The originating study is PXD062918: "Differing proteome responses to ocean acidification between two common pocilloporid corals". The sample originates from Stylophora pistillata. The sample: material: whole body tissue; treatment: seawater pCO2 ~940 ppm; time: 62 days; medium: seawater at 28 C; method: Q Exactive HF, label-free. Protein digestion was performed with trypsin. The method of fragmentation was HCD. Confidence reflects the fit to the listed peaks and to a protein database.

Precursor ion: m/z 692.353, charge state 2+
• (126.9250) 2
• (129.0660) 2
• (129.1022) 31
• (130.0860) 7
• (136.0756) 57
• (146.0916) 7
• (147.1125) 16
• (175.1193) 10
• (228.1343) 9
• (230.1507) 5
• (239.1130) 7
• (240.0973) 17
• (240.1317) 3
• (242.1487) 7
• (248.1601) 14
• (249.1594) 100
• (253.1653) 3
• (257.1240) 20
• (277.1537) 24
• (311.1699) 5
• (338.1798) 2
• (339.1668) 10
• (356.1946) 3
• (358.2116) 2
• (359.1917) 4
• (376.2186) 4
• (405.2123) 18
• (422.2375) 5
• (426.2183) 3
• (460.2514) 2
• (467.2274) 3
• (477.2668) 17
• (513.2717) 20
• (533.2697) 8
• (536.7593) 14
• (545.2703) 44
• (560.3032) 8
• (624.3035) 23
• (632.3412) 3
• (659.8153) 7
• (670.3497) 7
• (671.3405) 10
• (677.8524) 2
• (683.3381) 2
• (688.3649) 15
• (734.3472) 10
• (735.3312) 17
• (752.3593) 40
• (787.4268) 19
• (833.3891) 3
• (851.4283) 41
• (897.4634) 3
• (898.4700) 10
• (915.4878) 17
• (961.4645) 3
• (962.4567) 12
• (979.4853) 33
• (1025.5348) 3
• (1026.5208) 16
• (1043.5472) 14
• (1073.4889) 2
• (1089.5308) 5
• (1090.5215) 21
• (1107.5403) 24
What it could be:
1. YIQQVQM[+15.9949]TQTK, 99%
Modifications: oxidation on M7 | Theoretical neutral mass: 1382.6864 Da | Share of listed intensity explained: 80% | Backbone bonds with an ion: 9 of 10 | Source protein: NADH dehydrogenase [ubiquinone] iron-sulfur protein 3, mitochondrial (NDUFS3, A0A2B4RPE2) | Measured neutral mass: 1382.691 Da
Annotation: 129.1022 is y1-H2O; 130.0860 is y1-NH3; 136.0756 is immonium Y; 147.1125 is y1; 228.1343 is QV internal; 230.1507 is y2-H2O; 242.1487 is IQ internal; 248.1601 is y2; 249.1594 is a2; 257.1240 is QQ internal; 277.1537 is b2; 356.1946 is QQV internal; 358.2116 is y3-H2O; 359.1917 is y3-NH3; 376.2186 is y3; 405.2123 is b3; 426.2183 is y7^2; 477.2668 is y4; 533.2697 is b4; 545.2703 is y9-H2O^2; 560.3032 is y5-CH4SO; 624.3035 is y5; 632.3412 is b5; 683.3381 is precursor-H2O^2; 688.3649 is y6-CH4SO; 734.3472 is y6-H2O; 735.3312 is y6-NH3; 752.3593 is y6; 787.4268 is y7-CH4SO; 851.4283 is y7; 915.4878 is y8-CH4SO; 962.4567 is y8-NH3; 979.4853 is y8; 1043.5472 is y9-CH4SO; 1089.5308 is y9-H2O; 1090.5215 is y9-NH3; 1107.5403 is y9